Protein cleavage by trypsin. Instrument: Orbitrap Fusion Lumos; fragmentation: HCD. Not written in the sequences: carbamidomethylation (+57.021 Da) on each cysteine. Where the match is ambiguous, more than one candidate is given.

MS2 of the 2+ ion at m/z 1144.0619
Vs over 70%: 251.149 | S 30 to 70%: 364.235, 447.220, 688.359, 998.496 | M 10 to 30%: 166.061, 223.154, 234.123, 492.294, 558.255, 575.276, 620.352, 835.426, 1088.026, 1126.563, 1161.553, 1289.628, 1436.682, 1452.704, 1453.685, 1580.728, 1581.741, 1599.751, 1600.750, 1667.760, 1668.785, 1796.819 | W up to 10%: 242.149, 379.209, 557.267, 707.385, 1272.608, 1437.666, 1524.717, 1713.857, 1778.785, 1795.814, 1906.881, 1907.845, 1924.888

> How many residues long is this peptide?
Number of residues: 19.

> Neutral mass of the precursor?
That works out to 2286.109 Da: (m/z − 1.00728) × 2.

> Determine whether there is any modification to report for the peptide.
No modifications to list.

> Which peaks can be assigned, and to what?
223.154: a2 | 242.149: internal-LQ | 251.149: b2 | 364.235: b3 | 379.209: internal-HLQ | 447.220: y4 | 492.294: b4 | 557.267: y5-H2O | 558.255: y5-NH3 | 575.276: y5 | 620.352: b5 | 688.359: y6 | 707.385: b6 | 835.426: y7 | 998.496: b9 | 1126.563: b10 | 1161.553: y9 | 1272.608: b11-NH3 | 1289.628: b11 | 1436.682: y11 | 1452.704: b12 | 1580.728: y13 | 1581.741: b13-H2O | 1599.751: b13 | 1600.750: b13 iso1 | 1667.760: y14 | 1778.785: y15-NH3 | 1795.814: y15 | 1796.819: y15 iso1 | 1906.881: y16-NH3

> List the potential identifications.
LHLQQSGSFQYYFLQGNEK - near certain, 99%

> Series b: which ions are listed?
b2, b3, b4, b5, b6, b9, b10, b11, b12 and b13.

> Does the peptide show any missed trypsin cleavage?
None were missed.

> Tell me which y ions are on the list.
y4, y5, y6, y7, y9, y11, y13, y14 and y15.

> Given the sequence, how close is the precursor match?
Since the calculated m/z is 1144.0607, the error works out to +1.0 ppm.